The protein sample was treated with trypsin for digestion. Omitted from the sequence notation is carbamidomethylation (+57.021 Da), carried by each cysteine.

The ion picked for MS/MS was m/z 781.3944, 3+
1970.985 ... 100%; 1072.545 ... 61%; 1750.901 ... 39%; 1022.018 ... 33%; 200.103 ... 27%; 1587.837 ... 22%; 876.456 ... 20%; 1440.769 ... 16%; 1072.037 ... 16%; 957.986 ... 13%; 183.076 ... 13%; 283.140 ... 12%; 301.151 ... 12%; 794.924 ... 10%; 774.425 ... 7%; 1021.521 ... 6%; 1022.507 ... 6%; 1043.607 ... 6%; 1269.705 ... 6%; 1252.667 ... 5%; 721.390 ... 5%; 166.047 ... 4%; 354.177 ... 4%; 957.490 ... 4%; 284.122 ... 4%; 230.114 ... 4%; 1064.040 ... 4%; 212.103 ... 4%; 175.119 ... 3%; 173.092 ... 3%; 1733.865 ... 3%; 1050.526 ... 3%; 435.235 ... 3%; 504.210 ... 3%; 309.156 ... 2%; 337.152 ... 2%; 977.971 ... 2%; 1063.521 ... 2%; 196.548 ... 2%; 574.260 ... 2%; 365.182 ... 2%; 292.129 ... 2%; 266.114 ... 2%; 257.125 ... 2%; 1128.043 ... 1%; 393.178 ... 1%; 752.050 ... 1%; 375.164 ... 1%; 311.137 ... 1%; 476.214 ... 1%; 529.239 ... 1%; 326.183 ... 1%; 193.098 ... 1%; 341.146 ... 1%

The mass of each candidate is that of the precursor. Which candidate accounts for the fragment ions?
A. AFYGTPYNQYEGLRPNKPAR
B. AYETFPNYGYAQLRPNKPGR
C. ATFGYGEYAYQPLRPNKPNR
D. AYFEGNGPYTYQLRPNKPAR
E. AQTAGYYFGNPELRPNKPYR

Option E: AQTAGYYFGNPELRPNKPYR. Matching the b and y ions to the spectrum gives 1 for A, 1 for B, 2 for C, 1 for D and 14 for E.

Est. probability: 0.99
Fragment ions: y1+ = 175.119, y3+ = 435.235, y6+ = 774.425, y8+ = 1043.607, y10+ = 1269.705, y12+ = 1440.769, y13+ = 1587.837, y14+ = 1750.901, y15++ = 957.490, y16+ = 1970.985, y17++ = 1021.521, y18++ = 1072.037, b2+ = 200.103, b3+ = 301.151, y14-NH3+ = 1733.865, y18-NH3++ = 1063.521, b2-NH3+ = 183.076, b3-H2O+ = 283.140, b3-NH3+ = 284.122, b4-H2O+ = 354.177, b6-H2O+ = 574.260, internal TA = 173.092, internal NP = 212.103, internal QT = 230.114, internal AGY = 292.129, internal YF = 311.137, internal NPE = 341.146, internal TAGY = 393.178